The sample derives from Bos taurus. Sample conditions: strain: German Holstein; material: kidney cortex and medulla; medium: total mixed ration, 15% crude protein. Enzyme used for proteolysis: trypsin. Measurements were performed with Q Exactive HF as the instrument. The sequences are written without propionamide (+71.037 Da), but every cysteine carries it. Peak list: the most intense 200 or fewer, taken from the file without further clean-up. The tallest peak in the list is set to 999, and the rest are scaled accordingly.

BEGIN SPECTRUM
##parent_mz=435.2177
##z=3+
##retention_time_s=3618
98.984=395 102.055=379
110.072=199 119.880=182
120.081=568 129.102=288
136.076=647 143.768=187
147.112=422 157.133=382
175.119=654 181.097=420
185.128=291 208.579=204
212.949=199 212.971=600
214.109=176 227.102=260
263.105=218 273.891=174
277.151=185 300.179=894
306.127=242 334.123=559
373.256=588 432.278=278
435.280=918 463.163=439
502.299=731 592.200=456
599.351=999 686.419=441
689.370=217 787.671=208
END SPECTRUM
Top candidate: M[+15.9949]WEELPEVVR
Certainty: 99%
Modified residues: oxidation on M1
Theoretical neutral mass: 1302.6278 Da
Matched intensity: 41%
Protein match: D-beta-hydroxybutyrate dehydrogenase, mitochondrial (BDH1, Q02337)
Protein's organism: Bos taurus
Order not shown by the fragments: M1-W2, E4-L5
Identified fragments: 102.055 (immonium E) | 175.119 (y1) | 227.102 (int PE) | 300.179 (y5^2) | 306.127 (a2) | 334.123 (b2) | 373.256 (y3) | 463.163 (b3) | 502.299 (y4) | 599.351 (y5)